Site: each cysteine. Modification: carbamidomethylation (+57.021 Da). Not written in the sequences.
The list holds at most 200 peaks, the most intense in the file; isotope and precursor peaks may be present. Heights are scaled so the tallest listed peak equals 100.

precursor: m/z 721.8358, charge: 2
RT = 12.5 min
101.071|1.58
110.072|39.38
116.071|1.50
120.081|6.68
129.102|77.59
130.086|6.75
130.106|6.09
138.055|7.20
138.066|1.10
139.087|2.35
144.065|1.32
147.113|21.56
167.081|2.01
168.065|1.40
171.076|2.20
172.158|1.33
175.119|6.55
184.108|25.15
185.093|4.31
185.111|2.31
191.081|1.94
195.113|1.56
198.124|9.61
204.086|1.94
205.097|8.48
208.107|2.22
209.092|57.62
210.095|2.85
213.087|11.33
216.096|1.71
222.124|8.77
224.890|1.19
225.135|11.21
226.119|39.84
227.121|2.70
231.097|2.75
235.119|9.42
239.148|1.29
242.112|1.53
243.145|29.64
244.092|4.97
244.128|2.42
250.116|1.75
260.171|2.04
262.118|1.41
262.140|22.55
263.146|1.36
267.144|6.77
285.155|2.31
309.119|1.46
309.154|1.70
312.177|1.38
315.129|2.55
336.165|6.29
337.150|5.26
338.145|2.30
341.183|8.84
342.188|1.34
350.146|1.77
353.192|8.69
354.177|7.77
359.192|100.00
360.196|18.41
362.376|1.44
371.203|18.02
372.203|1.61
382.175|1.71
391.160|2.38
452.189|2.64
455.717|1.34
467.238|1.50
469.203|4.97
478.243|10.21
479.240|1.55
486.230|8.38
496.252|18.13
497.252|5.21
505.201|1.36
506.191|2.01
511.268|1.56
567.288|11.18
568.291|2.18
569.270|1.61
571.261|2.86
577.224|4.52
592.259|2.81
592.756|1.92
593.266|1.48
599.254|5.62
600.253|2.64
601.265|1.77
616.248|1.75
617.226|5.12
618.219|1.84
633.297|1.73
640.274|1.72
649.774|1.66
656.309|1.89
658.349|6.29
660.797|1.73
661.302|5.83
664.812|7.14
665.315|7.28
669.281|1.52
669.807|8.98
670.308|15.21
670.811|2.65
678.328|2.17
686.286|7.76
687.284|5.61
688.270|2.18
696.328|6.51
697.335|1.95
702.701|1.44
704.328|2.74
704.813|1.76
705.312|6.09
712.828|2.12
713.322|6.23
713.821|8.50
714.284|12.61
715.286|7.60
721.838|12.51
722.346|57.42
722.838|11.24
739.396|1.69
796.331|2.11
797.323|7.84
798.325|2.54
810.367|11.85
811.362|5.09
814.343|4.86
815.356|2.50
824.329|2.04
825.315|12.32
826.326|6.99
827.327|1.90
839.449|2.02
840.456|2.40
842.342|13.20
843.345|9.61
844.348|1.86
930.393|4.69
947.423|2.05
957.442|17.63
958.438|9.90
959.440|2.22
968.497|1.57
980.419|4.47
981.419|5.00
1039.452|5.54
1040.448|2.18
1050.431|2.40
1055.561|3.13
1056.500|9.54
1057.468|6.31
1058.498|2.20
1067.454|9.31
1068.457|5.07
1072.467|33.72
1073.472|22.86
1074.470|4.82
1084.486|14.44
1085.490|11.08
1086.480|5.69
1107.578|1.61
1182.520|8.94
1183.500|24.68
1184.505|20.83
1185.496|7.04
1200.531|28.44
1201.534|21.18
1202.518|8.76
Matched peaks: 147.113 -> y1 +K; 262.140 -> y2 +D; 359.192 -> y3 +P; 496.252 -> y4 +H; 567.288 -> y5 +A; 696.328 -> y6 +E; 810.367 -> y7 +N; 957.442 -> y8 +F; 1072.467 -> y9 +D; 1200.531 -> y10 +Q; 664.812 -> y11 2+ +K; 243.145 -> b2 +NK; 371.203 -> b3 +Q; 486.230 -> b4 +D; 633.297 -> b5 +F; 947.423 -> b8 +NEA; 1084.486 -> b9 +H; 129.102 -> y1-H2O; 130.086 -> y1-NH3; 244.128 -> y2-H2O; 341.183 -> y3-H2O; 478.243 -> y4-H2O; 678.328 -> y6-H2O; 1182.520 -> y10-H2O; 1183.500 -> y10-NH3; 592.259 -> y10-NH3 2+; 656.309 -> y11-NH3 2+; 225.135 -> b2-H2O; 226.119 -> b2-NH3; 353.192 -> b3-H2O; 354.177 -> b3-NH3; 469.203 -> b4-NH3; 930.393 -> b8-NH3; 1067.454 -> b9-NH3; 640.274 -> b11-NH3 2+; 712.828 -> prec-H2O 2+; 713.322 -> prec-NH3 2+; 721.838 -> prec 2+; 185.093 -> PD-CO internal; 213.087 -> PD internal; 216.096 -> QD-CO internal; 235.119 -> HP internal; 244.092 -> QD internal; 262.118 -> FN internal; 315.129 -> NEA internal; 338.145 -> EAH internal; 350.146 -> HPD internal; 391.160 -> QDF internal; 452.189 -> NEAH internal; 505.201 -> QDFN internal; 506.191 -> DFNE internal; 101.071 -> imm. Q; 110.072 -> imm. H; 120.081 -> imm. F; 130.106 -> y1-H2O isotope; 227.121 -> b2-NH3 isotope; 263.146 -> y2 isotope; 342.188 -> y3-H2O isotope; 360.196 -> y3 isotope; 372.203 -> b3 isotope; 497.252 -> y4 isotope; 568.291 -> y5 isotope; 592.756 -> y10-NH3 2+ isotope; 665.315 -> y11 2+ isotope; 697.335 -> y6 isotope; 713.821 -> prec-NH3 2+ isotope; 958.438 -> y8 isotope; 959.440 -> y8 2nd isotope; 1068.457 -> b9-NH3 isotope; 1073.472 -> y9 isotope; 1074.470 -> y9 2nd isotope; 1085.490 -> b9 isotope; 1184.505 -> y10-NH3 isotope; 1201.534 -> y10 isotope
Proposed peptide: NKQDFNEAHPDK, probability 99%
Modifications: none
Formula: C61H91N19O22
Calculated monoisotopic mass: 1441.6586 Da
Backbone bonds with an ion: 11 of 11
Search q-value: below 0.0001
From protein: LMAN1 (MEDL_21313, A0A8S3REJ3)
Position in protein: 624-635
Neutral mass: 1441.657 Da
Residues the ladder does not order: none

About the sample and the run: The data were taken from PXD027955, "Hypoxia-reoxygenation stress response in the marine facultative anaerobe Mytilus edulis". The biological material was derived from Mytilus edulis. The digesting enzyme was trypsin. Data were collected on Q Exactive.